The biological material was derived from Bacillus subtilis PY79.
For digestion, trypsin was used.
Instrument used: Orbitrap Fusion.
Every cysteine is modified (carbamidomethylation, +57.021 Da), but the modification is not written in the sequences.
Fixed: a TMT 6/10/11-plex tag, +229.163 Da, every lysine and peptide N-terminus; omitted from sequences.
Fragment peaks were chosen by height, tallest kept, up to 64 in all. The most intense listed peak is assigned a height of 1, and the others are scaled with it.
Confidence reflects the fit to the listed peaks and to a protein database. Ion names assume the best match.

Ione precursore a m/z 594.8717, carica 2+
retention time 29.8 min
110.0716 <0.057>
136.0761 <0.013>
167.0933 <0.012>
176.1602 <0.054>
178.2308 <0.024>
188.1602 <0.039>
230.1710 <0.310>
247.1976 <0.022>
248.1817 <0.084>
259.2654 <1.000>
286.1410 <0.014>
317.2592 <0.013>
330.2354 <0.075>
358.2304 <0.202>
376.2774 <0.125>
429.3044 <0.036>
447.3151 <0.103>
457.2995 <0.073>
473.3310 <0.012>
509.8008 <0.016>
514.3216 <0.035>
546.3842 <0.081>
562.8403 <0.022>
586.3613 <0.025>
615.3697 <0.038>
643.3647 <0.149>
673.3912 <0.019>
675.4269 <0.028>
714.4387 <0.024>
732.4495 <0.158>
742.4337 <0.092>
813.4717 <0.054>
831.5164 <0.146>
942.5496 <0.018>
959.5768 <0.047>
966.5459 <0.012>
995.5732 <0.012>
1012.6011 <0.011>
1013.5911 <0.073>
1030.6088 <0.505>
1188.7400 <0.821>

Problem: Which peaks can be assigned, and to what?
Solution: 230.1710 tag ion, 286.1410 internal VGE, 330.2354 a1, 358.2304 b1, 376.2774 y1, 429.3044 a2, 447.3151 y2, 457.2995 b2, 514.3216 b3, 546.3842 y3, 586.3613 parent-NH3(2+), 615.3697 a4, 643.3647 b4, 675.4269 y4, 714.4387 y5-H2O, 732.4495 y5, 742.4337 b5, 813.4717 b6, 831.5164 y6, 1188.7400 parent

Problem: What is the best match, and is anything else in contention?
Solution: QVGEVAK [near certain, 99%]

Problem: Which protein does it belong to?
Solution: Chaperone protein DnaK (dnaK, P17820), residues 48 to 54.

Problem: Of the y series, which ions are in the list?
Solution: y1, y2, y3, y4, y5 and y6.

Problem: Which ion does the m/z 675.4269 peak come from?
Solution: It is y4 at m/z 675.4269: the last 4 residues (EVAK), charge 1+.

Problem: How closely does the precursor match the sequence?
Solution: Theoretical m/z 594.8713; mass error +0.7 ppm.